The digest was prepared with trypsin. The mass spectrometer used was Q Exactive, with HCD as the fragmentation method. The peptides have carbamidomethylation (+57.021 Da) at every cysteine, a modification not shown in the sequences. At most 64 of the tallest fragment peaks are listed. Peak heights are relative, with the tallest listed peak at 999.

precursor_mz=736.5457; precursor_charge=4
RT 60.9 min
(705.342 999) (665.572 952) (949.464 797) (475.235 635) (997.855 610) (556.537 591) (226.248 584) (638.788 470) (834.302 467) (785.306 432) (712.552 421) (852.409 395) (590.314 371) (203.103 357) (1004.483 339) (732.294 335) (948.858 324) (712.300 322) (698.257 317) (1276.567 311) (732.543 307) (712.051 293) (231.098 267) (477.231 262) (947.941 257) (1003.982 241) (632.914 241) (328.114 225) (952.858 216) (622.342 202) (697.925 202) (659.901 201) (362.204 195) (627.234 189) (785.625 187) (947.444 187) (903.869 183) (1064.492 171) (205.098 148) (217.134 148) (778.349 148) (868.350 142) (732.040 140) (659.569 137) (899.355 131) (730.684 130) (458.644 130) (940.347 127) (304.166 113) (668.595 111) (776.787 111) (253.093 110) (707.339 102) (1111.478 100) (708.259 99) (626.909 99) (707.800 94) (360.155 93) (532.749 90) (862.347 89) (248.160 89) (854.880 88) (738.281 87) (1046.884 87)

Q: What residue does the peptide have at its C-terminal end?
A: Lysine, i.e. K.

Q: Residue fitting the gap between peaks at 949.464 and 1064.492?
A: Spacing 115.028 -> aspartate (D), residue mass 115.027.

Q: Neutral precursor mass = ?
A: (m/z − 1.00728) × 4 = 2942.154 Da.

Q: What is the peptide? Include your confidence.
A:
* TEEHS[Phospho]DHEELQHDPDDPFDIDNTK (0.95)
* T[Phospho]EEHSDHEELQHDPDDPFDIDNTK (0.05)

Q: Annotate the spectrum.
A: 248.160 -> y2+; 362.204 -> y3+; 477.231 -> y4+; 590.314 -> y5+; 705.342 -> y6+; 852.409 -> y7+; 949.464 -> y8+; 475.235 -> y8++; 1064.492 -> y9+; 532.749 -> y9++; 1276.567 -> y11+; 638.788 -> y11++; 231.098 -> b2+; 458.644 -> b7++; 708.259 -> b11++; 776.787 -> b12++; 834.302 -> b13++; 556.537 -> b13+++; 940.347 -> b15++; 627.234 -> b15+++; 997.855 -> b16++; 665.572 -> b16+++; 697.925 -> b17+++; 785.306 -> b13-H3PO4++; 948.858 -> b16-H3PO4++; 203.103 -> a2+; 712.051 -> prec-H3PO4++++; 732.040 -> prec-H2O++++; 732.294 -> prec-NH3++++; 253.093 -> internal-DH; 328.114 -> internal-DPD; 360.155 -> internal-DPF; 698.257 -> b17+++ iso1; 712.300 -> prec-H3PO4++++ iso1; 712.552 -> prec-H3PO4++++ iso2; 732.543 -> prec-NH3++++ iso1

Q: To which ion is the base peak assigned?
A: m/z 705.342 corresponds to y6+, i.e. the last 6 residues (DIDNTK), charge 1+.

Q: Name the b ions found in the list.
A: b2, b7, b11, b12, b13, b15, b16 and b17.

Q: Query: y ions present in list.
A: y2, y3, y4, y5, y6, y7, y8, y9 and y11.